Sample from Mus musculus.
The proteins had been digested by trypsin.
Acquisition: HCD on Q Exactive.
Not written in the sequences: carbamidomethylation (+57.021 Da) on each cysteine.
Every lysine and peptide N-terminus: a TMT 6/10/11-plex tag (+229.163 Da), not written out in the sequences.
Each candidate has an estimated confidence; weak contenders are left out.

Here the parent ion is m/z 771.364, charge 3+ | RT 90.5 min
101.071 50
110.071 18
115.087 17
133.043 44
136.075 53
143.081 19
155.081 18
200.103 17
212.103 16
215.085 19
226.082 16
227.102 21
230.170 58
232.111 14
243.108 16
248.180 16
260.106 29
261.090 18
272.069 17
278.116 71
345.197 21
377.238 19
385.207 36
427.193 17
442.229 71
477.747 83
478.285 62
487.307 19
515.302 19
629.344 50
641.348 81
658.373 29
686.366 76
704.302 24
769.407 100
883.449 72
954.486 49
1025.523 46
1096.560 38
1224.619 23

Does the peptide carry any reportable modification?
No, none.

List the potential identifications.
FTYQNAAAQPETGPGGSQCV
Match probability: 99%

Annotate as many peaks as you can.
ion	m/z
b4	769.407
b3	641.348
b5	883.449
y2	278.116
b2	478.285
tag ion	230.170
imm Y	136.075
imm Q	101.071
b6	954.486
b7	1025.523
imm C(cam)	133.043
b8	1096.560
y2-H2O	260.106
y7	704.302
b9	1224.619
PE internal	227.102
AA internal	143.081
b1	377.238
GP internal	155.081
AA-CO internal	115.087
PGGSQ internal	427.193
AQ internal	200.103
QN internal	243.108
GPG internal	212.103

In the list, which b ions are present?
b1, b2, b3, b4, b5, b6, b7, b8 and b9.

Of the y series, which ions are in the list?
y2 and y7.